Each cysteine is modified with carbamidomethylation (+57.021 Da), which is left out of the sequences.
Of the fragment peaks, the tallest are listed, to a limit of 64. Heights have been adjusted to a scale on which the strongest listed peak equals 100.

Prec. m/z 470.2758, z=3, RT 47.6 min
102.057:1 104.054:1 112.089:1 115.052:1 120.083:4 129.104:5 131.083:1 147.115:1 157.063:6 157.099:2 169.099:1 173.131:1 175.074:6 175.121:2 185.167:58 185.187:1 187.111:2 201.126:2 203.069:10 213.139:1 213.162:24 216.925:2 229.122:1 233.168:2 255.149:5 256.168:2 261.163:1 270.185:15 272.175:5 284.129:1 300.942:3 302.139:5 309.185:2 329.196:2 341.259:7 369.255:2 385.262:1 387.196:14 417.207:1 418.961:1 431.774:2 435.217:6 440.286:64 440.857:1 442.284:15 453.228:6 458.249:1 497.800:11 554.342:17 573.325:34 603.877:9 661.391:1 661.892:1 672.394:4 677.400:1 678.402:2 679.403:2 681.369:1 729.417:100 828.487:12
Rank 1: SDVLDPALLRPGR
Match confidence: 98%
PTMs: none
Monoisotopic mass: 1407.7834 Da
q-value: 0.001
Measured neutral mass: 1407.806 Da
What each peak is:
102.057 1 unassigned
104.054 1 unassigned
112.089 1 immonium R-NH3
115.052 1 unassigned
120.083 4 unassigned
129.104 5 unassigned
131.083 1 unassigned
147.115 1 unassigned
157.063 6 unassigned
157.099 2 unassigned
169.099 1 unassigned
173.131 1 unassigned
175.074 6 a2
175.121 2 y1
185.167 58 unassigned
185.187 1 unassigned
187.111 2 unassigned
201.126 2 unassigned
203.069 10 b2
213.139 1 unassigned
213.162 24 unassigned
216.925 2 unassigned
229.122 1 unassigned
233.168 2 unassigned
255.149 5 unassigned
256.168 2 unassigned
261.163 1 unassigned
270.185 15 unassigned
272.175 5 unassigned
284.129 1 b3-H2O
300.942 3 unassigned
302.139 5 b3
309.185 2 unassigned
329.196 2 y3
341.259 7 unassigned
369.255 2 unassigned
385.262 1 unassigned
387.196 14 unassigned
417.207 1 unassigned
418.961 1 unassigned
431.774 2 y8-NH3++
435.217 6 unassigned
440.286 64 y8++
440.857 1 unassigned
442.284 15 unassigned
453.228 6 unassigned
458.249 1 unassigned
497.800 11 y9++
554.342 17 y10++
573.325 34 unassigned
603.877 9 y11++
661.391 1 y12++
661.892 1 y12++ iso1
672.394 4 unassigned
677.400 1 unassigned
678.402 2 unassigned
679.403 2 unassigned
681.369 1 unassigned
729.417 100 unassigned
828.487 12 unassigned

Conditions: The sample: material: bacterial cells; medium: meat simulation medium; time: exponential growth phase. Cleavage enzyme: trypsin. Fragment spectra were generated by HCD and measured on Q Exactive HF-X.